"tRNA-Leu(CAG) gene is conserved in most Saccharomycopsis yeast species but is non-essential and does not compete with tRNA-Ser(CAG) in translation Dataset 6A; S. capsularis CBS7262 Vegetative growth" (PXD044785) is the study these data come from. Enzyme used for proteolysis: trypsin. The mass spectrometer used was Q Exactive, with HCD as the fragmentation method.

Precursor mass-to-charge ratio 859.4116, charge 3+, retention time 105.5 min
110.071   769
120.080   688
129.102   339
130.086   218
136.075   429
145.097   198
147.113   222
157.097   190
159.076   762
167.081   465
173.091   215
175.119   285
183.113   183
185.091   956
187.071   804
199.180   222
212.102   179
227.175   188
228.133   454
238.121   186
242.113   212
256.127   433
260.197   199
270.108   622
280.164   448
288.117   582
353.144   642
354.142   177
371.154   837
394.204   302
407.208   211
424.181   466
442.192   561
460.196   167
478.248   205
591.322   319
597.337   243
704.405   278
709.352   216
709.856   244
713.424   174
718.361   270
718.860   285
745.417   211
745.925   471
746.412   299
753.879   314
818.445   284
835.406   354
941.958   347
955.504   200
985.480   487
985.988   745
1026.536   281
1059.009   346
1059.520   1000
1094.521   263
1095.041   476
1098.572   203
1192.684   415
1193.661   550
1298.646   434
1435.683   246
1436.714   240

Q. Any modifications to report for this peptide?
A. Modifications to report: none.

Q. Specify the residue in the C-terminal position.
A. R (arginine).

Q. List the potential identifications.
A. DATTAFSGGVYAHSNAAHNLLATMR
ID confidence: almost certain

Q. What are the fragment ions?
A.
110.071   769 imm(H)
120.080   688 imm(F)
129.102   339 GV-CO internal
130.086   218 ?
136.075   429 imm(Y)
145.097   198 AT-CO internal
147.113   222 ?
157.097   190 GV internal
159.076   762 a2
167.081   465 ?
173.091   215 AT internal
175.119   285 y1
183.113   183 ?
185.091   956 ?
187.071   804 b2
199.180   222 LL-CO internal
212.102   179 ?
227.175   188 LL internal
228.133   454 NL internal
238.121   186 ?
242.113   212 ?
256.127   433 ?
260.197   199 ?
270.108   622 b3-H2O
280.164   448 ?
288.117   582 b3
353.144   642 ?
354.142   177 ?
371.154   837 b4-H2O
394.204   302 ?
407.208   211 y3
424.181   466 ?
442.192   561 b5-H2O
460.196   167 b5
478.248   205 y4
591.322   319 y5
597.337   243 ?
704.405   278 y6
709.352   216 y13-H2O++
709.856   244 y13-NH3++
713.424   174 ?
718.361   270 y13++
718.860   285 y13++ M+1
745.417   211 ?
745.925   471 ?
746.412   299 ?
753.879   314 y14++
818.445   284 y7
835.406   354 y15++
941.958   347 y18++
955.504   200 y8
985.480   487 y19++
985.988   745 y19++ M+1
1026.536   281 y9
1059.009   346 y20++
1059.520   1000 ?
1094.521   263 y21++
1095.041   476 ?
1098.572   203 ?
1192.684   415 ?
1193.661   550 ?
1298.646   434 y12
1435.683   246 y13
1436.714   240 ?

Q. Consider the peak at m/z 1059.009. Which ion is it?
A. That peak, m/z 1059.009, is y20++: the last 20 residues (FSGGVYAHSNAAHNLLATMR), charge 2+.

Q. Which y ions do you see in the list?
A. y1, y3, y4, y5, y6, y7, y8, y9, y12, y13, y14, y15, y18, y19, y20 and y21.